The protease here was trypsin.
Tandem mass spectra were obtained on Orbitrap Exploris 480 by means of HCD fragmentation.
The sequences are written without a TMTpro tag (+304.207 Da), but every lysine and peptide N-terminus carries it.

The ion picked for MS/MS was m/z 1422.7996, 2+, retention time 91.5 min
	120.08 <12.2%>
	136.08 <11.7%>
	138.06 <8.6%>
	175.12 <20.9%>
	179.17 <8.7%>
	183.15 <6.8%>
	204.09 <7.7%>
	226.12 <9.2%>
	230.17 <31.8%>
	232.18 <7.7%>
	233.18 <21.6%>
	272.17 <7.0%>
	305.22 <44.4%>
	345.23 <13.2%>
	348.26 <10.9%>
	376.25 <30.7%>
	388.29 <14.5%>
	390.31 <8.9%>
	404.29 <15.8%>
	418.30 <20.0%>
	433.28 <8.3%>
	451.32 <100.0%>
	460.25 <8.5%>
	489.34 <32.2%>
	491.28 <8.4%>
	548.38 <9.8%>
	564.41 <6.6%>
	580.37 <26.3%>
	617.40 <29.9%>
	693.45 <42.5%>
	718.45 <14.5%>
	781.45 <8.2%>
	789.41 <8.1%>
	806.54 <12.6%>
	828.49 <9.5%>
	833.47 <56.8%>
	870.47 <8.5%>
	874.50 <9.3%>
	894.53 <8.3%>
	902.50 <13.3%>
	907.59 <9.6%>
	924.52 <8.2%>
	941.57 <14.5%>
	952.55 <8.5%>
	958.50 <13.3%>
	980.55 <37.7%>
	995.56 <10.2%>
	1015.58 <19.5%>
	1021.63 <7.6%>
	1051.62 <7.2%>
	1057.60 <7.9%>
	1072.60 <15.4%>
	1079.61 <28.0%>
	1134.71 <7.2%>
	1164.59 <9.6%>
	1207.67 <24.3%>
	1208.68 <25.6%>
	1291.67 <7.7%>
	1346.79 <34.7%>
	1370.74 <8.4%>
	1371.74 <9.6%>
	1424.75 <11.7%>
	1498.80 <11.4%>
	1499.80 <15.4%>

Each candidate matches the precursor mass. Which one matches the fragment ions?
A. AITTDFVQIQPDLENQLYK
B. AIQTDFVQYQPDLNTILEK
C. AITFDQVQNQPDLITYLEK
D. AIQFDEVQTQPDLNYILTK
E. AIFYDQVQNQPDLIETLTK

AIQTDFVQYQPDLNTILEK, choice B. Matches (b and y ions) = 3 for A, 18 for B, 8 for C, 4 for D and 3 for E.

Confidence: 99%
Interpreted peaks: 120.08 [immonium F], 136.08 [immonium Y], 226.12 [internal QP], 305.22 [whole tag], 348.26 [a1], 376.25 [b1], 451.32 [y1], 489.34 [b2], 580.37 [y2], 617.40 [b3], 693.45 [y3], 718.45 [b4], 806.54 [y4], 833.47 [b5], 907.59 [y5], 924.52 [y13-NH3^2], 952.55 [a6], 980.55 [b6], 1021.63 [y6], 1051.62 [a7], 1079.61 [b7], 1134.71 [y7], 1207.67 [b8], 1208.68 [b8 iso1], 1346.79 [y9], 1370.74 [b9], 1371.74 [b9 iso1], 1498.80 [b10], 1499.80 [b10 iso1]